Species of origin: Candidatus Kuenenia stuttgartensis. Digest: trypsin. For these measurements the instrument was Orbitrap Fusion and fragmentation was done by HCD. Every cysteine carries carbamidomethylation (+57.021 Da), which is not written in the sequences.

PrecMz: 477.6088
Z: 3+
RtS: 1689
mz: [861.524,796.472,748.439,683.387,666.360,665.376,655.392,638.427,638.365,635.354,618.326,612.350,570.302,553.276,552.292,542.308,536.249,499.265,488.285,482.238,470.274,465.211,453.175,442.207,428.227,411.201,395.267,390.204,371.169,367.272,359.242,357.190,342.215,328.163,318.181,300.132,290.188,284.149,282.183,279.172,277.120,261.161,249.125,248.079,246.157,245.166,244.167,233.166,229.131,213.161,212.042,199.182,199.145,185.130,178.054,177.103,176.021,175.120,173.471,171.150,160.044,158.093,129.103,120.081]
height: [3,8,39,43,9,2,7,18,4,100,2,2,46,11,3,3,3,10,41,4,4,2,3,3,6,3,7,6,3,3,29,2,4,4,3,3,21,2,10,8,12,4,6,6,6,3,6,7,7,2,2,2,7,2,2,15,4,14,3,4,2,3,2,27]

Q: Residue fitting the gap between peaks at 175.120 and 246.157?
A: It works out to 71.037, which fits alanine (A) (residue mass 71.037).

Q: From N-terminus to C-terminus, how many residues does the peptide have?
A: 13 residues.

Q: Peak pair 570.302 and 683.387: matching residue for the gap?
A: gap=113.085; residue=leucine or isoleucine (L/I); residue mass=113.084

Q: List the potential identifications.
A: KNNAAAIIFEIAR - 0.99

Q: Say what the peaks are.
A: 635.354 is y5, 570.302 is b6, 683.387 is b7, 488.285 is y4, 748.439 is y6, 359.242 is y3, 120.081 is F immonium, 175.120 is y1, 277.120 is internal FE, 553.276 is b6-NH3, 499.265 is b5, 666.360 is b7-NH3, 796.472 is b8, 233.166 is internal IF-CO, 655.392 is a7, 229.131 is y2-NH3, 249.125 is internal FE-CO, 390.204 is internal IFE, 246.157 is y2, 428.227 is b4, 470.274 is y4-H2O, 482.238 is b5-NH3, 342.215 is y3-NH3, 261.161 is internal IF, 328.163 is internal NAAA, 318.181 is y5++, 861.524 is y7, 542.308 is a6, 300.132 is internal NNA, 552.292 is b6-H2O, 411.201 is b4-NH3, 158.093 is y1-NH3, 371.169 is internal NNAA, 618.326 is y5-NH3, 665.376 is b7-H2O, 185.130 is internal AI, 357.190 is b3

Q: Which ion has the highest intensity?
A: The signal at m/z 635.354 corresponds to y5, namely the last 5 residues (FEIAR), charge 1+.

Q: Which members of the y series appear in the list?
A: y1, y2, y3, y4, y5, y6 and y7.

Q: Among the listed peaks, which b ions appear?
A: b3, b4, b5, b6, b7 and b8.

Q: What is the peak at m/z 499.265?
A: m/z: 499.265 | Ion: b5 | Description: the first 5 residues (KNNAA), charge 1+